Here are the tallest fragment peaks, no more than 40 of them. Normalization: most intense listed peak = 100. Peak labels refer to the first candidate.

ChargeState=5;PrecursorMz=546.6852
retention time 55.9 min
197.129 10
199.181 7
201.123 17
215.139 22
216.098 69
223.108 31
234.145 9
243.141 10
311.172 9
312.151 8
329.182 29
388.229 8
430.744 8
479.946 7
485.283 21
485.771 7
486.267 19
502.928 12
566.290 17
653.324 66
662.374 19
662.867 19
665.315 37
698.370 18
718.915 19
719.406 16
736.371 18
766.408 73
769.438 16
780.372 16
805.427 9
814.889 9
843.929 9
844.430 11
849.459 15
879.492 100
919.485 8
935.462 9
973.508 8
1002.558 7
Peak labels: 234.15 y2 +SK, 430.74 y8++, 935.46 b7, 665.32 b11++, 814.89 b14++ +VEA, 485.77 y9-H2O++
Candidate peptides:
1. YERELMLHAADVEALQAAKEQVSK (60%)

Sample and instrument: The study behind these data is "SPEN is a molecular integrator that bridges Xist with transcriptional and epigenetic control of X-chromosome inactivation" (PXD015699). Material from Mus musculus was analysed. Sample conditions: material: nuclear extract; extract: GFP-trap immunoprecipitate. Proteins were digested with trypsin. Fragmentation was carried out by HCD, with Q Exactive HF-X as the instrument.